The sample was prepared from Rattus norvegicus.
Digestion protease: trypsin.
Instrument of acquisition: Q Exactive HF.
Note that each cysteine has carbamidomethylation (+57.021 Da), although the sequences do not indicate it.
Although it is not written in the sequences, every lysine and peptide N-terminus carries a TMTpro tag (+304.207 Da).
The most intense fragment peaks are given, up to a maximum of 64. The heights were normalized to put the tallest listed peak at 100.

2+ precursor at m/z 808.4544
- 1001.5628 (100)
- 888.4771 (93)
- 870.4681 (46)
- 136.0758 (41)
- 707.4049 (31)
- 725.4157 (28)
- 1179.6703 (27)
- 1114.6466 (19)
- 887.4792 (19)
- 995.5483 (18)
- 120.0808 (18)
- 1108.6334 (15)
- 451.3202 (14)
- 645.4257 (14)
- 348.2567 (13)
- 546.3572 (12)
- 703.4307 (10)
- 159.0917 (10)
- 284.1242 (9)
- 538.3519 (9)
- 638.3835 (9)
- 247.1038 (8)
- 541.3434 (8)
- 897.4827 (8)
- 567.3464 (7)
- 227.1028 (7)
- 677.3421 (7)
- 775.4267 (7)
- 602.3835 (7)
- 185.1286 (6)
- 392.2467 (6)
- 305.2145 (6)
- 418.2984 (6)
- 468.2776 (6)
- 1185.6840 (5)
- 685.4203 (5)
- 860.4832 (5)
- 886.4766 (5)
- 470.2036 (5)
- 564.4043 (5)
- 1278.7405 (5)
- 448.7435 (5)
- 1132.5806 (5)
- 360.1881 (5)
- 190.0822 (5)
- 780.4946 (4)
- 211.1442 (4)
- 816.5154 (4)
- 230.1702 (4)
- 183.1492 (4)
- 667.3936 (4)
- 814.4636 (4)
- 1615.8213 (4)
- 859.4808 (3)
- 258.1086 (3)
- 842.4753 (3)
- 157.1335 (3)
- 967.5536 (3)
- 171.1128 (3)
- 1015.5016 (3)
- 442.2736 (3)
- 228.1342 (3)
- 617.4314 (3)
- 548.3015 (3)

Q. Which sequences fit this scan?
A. YVASYLLAALGGN - 99%

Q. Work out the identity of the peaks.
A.
136.0758 → immonium Y
157.1335 → int(LA-CO)
171.1128 → int(VA)
185.1286 → int(LA)
190.0822 → y2
228.1342 → int(LGG)
247.1038 → y3
305.2145 → intact tag
360.1881 → y4
468.2776 → b1
567.3464 → b2
638.3835 → b3
707.4049 → b4-H2O
725.4157 → b4
860.4832 → a5
870.4681 → b5-H2O
888.4771 → b5
1001.5628 → b6
1114.6466 → b7
1185.6840 → b8

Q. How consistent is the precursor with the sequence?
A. Calculated m/z 808.4544 implies an error of 0.0 ppm.

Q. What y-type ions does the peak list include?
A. y2, y3 and y4.